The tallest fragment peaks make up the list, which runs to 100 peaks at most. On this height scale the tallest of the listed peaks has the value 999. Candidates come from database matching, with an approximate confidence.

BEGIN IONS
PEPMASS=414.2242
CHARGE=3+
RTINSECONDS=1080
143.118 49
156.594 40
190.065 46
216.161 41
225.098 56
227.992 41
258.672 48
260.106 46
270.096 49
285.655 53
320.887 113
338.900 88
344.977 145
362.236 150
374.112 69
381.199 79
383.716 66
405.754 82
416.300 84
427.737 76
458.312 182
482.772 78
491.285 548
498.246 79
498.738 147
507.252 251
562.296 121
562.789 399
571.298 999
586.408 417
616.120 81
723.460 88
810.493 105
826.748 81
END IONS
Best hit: VC[+57.0215]GNSHGLIRK (confident)
Mods: carbamidomethylation on C2
Formula: C51H89N19O15S
Theoretical neutral mass: 1239.6506 Da
Mass error: +0.1 ppm
Explained intensity: 64%
Bond coverage: 6 of 10
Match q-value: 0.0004
Measured neutral mass: 1239.651 Da
Fragment assignments: 416.300: y3; 586.408: y5; 723.460: y6; 362.236: y6^2+; 810.493: y7; 405.754: y7^2+; 491.285: y9^2+; 571.298: y10^2+; 260.106: b2; 482.772: y9-NH3^2+; 562.296: y10-H2O^2+; 562.789: y10-NH3^2+; 225.098: int(SH)

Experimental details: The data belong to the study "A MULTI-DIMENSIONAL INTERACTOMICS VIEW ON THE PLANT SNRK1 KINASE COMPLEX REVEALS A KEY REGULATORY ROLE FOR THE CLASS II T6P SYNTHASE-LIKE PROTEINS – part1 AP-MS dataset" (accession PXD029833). The sample under study is from Arabidopsis thaliana. The proteins had been digested by trypsin.